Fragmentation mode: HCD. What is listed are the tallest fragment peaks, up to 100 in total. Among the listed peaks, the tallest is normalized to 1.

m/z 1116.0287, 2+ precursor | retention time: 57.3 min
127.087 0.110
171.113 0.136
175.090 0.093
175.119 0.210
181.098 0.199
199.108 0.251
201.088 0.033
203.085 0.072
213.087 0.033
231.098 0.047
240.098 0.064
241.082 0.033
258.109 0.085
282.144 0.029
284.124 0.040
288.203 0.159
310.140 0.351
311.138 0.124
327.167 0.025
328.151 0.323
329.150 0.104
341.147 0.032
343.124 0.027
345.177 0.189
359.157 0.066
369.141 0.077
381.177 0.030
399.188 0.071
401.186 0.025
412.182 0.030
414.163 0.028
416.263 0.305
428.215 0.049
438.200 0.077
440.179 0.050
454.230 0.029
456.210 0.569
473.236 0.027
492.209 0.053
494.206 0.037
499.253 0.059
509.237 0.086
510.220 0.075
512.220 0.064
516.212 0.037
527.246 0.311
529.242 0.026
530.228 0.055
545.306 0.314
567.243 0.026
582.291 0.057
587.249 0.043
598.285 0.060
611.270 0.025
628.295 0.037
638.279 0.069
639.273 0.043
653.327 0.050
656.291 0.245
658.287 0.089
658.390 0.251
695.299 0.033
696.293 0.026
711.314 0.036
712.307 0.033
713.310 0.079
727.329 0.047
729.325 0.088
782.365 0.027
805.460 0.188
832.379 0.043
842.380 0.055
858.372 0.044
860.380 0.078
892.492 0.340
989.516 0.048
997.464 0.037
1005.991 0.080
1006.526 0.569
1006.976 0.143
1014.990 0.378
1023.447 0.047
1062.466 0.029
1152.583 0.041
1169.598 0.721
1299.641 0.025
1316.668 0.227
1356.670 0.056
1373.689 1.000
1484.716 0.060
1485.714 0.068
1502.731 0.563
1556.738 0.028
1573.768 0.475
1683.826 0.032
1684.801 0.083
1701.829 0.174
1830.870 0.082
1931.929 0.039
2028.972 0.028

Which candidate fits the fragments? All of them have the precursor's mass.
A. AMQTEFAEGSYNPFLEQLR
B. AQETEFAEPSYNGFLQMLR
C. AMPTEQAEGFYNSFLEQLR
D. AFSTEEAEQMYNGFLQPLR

Answer: C
Matched b and y fragment ions: 9 for A, 3 for B, 25 for C and 3 for D.

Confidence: 99%
Ions assigned: 175.119 (y1) | 288.203 (y2) | 416.263 (y3) | 545.306 (y4) | 658.390 (y5) | 805.460 (y6) | 892.492 (y7) | 1006.526 (y8) | 1169.598 (y9) | 1316.668 (y10) | 1373.689 (y11) | 1502.731 (y12) | 1573.768 (y13) | 1701.829 (y14) | 1830.870 (y15) | 1931.929 (y16) | 2028.972 (y17) | 1014.990 (y17++) | 203.085 (b2) | 401.186 (b4) | 530.228 (b5) | 658.287 (b6) | 729.325 (b7) | 858.372 (b8) | 1062.466 (b10) | 989.516 (y8-NH3) | 1299.641 (y10-NH3) | 1356.670 (y11-NH3) | 1484.716 (y12-H2O) | 1485.714 (y12-NH3) | 1556.738 (y13-NH3) | 1683.826 (y14-H2O) | 1684.801 (y14-NH3) | 1005.991 (y17-H2O++) | 512.220 (b5-H2O) | 711.314 (b7-H2O) | 175.090 (a2) | 171.113 (int PT-CO) | 181.098 (int PT-H2O) | 199.108 (int PT) | 201.088 (int AE) | 213.087 (int TE-H2O) | 231.098 (int TE) | 240.098 (int EQ-H2O) | 258.109 (int EQ) | 310.140 (int PTE-H2O) | 311.138 (int FY) | 328.151 (int PTE) | 341.147 (int TEQ-H2O) | 359.157 (int TEQ) | 456.210 (int PTEQ) | 527.246 (int PTEQA) | 656.291 (int PTEQAE)